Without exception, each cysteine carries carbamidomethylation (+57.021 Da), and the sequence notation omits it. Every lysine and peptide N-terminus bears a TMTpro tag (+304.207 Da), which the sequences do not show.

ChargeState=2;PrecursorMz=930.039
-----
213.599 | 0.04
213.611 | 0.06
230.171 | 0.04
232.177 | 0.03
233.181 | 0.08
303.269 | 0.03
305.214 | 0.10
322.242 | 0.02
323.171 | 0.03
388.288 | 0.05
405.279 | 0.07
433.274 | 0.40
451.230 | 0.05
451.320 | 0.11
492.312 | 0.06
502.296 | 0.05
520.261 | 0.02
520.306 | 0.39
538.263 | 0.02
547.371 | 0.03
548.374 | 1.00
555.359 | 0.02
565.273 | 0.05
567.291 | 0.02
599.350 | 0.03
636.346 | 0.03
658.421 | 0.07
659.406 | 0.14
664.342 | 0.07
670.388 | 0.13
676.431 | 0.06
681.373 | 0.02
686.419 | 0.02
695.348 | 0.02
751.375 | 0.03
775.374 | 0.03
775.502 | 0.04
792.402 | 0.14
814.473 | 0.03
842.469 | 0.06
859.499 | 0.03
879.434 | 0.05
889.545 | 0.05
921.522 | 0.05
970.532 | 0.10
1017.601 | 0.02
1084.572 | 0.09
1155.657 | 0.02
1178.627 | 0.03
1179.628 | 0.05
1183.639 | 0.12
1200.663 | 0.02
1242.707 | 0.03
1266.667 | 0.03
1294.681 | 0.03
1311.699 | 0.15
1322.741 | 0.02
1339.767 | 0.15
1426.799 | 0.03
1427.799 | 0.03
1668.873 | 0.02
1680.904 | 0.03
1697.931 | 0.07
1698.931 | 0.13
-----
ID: QSPPQQNVQPK (0.99)
Molecular formula: C69[13C]14H137N19[15N]4O24
Monoisotopic mass: 1858.0558 Da
Bonds covered: 9 of 10
Source protein: Bromodomain-containing protein 4 (BRD4, O60885)
Position in protein: 1082-1092
Neutral mass: 1858.063 Da
Order not fixed by the main ion series: P4-Q5
Fragment ions:
-----
213.599 | 0.04 "unassigned"
213.611 | 0.06 "unassigned"
230.171 | 0.04 "unassigned"
232.177 | 0.03 "unassigned"
233.181 | 0.08 "unassigned"
303.269 | 0.03 "unassigned"
305.214 | 0.10 "intact tag"
322.242 | 0.02 "unassigned"
323.171 | 0.03 "int PPQ"
388.288 | 0.05 "unassigned"
405.279 | 0.07 "a1"
433.274 | 0.40 "b1"
451.230 | 0.05 "int PPQQ"
451.320 | 0.11 "y1"
492.312 | 0.06 "a2"
502.296 | 0.05 "b2-H2O"
520.261 | 0.02 "unassigned"
520.306 | 0.39 "b2"
538.263 | 0.02 "unassigned"
547.371 | 0.03 "unassigned"
548.374 | 1.00 "y2"
555.359 | 0.02 "unassigned"
565.273 | 0.05 "int PPQQN"
567.291 | 0.02 "int PQQNV"
599.350 | 0.03 "b3-H2O"
636.346 | 0.03 "unassigned"
658.421 | 0.07 "y3-H2O"
659.406 | 0.14 "y3-NH3"
664.342 | 0.07 "int PPQQNV"
670.388 | 0.13 "y9²⁺"
676.431 | 0.06 "y3"
681.373 | 0.02 "unassigned"
686.419 | 0.02 "unassigned"
695.348 | 0.02 "int PQQNVQ"
751.375 | 0.03 "unassigned"
775.374 | 0.03 "unassigned"
775.502 | 0.04 "y4"
792.402 | 0.14 "unassigned"
814.473 | 0.03 "a5"
842.469 | 0.06 "b5"
859.499 | 0.03 "unassigned"
879.434 | 0.05 "unassigned"
889.545 | 0.05 "y5"
921.522 | 0.05 "parent-NH3²⁺"
970.532 | 0.10 "b6"
1017.601 | 0.02 "y6"
1084.572 | 0.09 "b7"
1155.657 | 0.02 "unassigned"
1178.627 | 0.03 "unassigned"
1179.628 | 0.05 "unassigned"
1183.639 | 0.12 "b8"
1200.663 | 0.02 "unassigned"
1242.707 | 0.03 "y8"
1266.667 | 0.03 "unassigned"
1294.681 | 0.03 "b9-NH3"
1311.699 | 0.15 "b9"
1322.741 | 0.02 "y9-NH3"
1339.767 | 0.15 "y9"
1426.799 | 0.03 "y10"
1427.799 | 0.03 "y10+i"
1668.873 | 0.02 "unassigned"
1680.904 | 0.03 "unassigned"
1697.931 | 0.07 "unassigned"
1698.931 | 0.13 "unassigned"
-----

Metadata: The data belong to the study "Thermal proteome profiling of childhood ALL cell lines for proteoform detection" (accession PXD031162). Origin (species): Homo sapiens. Conditions of this sample: material: cells; health: childhood B cell precursor acute lymphoblastic leukemia; extract: soluble protein after heat treatment; fraction: 57. The protease here was trypsin. Recorded with HCD fragmentation (instrument: Q Exactive HF).